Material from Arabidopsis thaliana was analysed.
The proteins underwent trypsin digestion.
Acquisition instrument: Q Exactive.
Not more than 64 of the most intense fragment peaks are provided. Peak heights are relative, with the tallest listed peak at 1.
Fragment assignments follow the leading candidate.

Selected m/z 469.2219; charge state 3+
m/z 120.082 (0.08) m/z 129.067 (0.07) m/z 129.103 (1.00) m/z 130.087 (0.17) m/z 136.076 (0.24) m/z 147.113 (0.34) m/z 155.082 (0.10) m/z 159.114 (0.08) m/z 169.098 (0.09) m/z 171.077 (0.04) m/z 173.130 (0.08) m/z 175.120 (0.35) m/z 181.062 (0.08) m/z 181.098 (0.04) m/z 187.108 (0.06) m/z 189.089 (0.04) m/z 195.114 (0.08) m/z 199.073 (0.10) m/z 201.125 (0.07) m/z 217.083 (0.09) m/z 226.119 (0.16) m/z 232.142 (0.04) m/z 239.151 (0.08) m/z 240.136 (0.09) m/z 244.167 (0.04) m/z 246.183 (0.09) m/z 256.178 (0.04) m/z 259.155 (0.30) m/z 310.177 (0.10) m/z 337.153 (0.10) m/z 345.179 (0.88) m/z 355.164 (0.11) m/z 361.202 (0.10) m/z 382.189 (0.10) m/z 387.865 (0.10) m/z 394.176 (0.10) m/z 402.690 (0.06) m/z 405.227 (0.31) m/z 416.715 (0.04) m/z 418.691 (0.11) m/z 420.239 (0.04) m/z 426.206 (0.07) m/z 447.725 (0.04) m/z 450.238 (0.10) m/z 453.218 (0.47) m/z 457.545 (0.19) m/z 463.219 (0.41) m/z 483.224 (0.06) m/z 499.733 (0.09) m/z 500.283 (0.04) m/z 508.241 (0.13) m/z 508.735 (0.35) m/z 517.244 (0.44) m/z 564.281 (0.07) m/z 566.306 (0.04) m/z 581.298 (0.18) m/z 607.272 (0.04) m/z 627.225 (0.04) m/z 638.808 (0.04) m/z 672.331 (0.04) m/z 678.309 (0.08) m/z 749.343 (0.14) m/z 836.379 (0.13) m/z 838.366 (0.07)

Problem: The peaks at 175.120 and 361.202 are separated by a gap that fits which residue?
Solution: Spacing 186.082 -> tryptophan (W), residue mass 186.079.

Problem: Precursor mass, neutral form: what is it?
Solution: 1404.644 Da, where the mass equals 3 times (m/z − 1.00728).

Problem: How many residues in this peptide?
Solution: The peptide has 11 residues.

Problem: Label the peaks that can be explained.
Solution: y1 +R (175.120), y2 +W (361.202), y3++ +R (259.155), y5++ +GD (345.179), y6++ +D (402.690), y7++ +T (453.218), y8++ +Q (517.244), y9++ +K (581.298), y9+++ (387.865), y10++ +D (638.808), y10+++ (426.206), y5-NH3 (672.331), y6-NH3++ (394.176), y8-H2O++ (508.241), y8-NH3++ (508.735), b3-H2O (355.164), b4-H2O (483.224), b10-H2O++ (607.272), a2 (217.083), prec-H2O+++ (463.219)

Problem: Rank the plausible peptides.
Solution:
1) EDKQTDGDRWR: 99%